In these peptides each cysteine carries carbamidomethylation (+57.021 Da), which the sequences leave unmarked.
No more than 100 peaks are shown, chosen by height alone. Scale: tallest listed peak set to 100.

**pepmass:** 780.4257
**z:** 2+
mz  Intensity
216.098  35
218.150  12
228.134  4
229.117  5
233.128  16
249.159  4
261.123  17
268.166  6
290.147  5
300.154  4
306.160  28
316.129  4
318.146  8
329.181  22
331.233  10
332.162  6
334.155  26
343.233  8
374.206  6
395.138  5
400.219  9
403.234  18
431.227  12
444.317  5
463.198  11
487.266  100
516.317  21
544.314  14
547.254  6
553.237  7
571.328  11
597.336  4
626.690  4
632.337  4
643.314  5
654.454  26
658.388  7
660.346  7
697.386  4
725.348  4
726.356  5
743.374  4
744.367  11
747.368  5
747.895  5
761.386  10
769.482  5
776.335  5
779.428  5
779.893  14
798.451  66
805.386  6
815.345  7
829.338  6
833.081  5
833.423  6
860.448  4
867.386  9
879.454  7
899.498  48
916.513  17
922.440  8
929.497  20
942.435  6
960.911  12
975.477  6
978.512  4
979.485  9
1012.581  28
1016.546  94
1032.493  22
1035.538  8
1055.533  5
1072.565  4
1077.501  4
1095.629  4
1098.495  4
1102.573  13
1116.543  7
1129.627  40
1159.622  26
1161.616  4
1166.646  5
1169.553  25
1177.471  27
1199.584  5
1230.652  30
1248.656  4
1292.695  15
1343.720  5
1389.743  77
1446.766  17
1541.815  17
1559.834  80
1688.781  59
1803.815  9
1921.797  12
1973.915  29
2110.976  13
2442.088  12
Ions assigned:
y2: 218.150
b3: 268.166
internal-GPY: 318.146
y3: 331.233
internal-PYL: 374.206
a4: 403.234
b4: 431.227
y4: 444.317
a5: 516.317
b5: 544.314
y6: 654.454
y7: 769.482
y9: 1016.546
b10: 1116.543
y10: 1129.627
y11: 1292.695
y12: 1389.743
y13: 1446.766
Match: LGPYLSCDPILLAK
Confidence: 0.99
Alternatives: none close
Modifications: only the fixed ones
Molecular formula: C72H118N16O20S
Calculated mass: 1558.8429 Da
Backbone bonds with an ion: 10 of 13
Measured neutral mass: 1558.837 Da
Residues whose order the peaks leave open: S6-C7, P9-I10, A13-K14

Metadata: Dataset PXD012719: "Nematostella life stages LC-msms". Sample from Nematostella vectensis. Digestion: trypsin. Data acquired on Q Exactive. Fragments with a clear isotope pattern were recalculated as singly charged ions.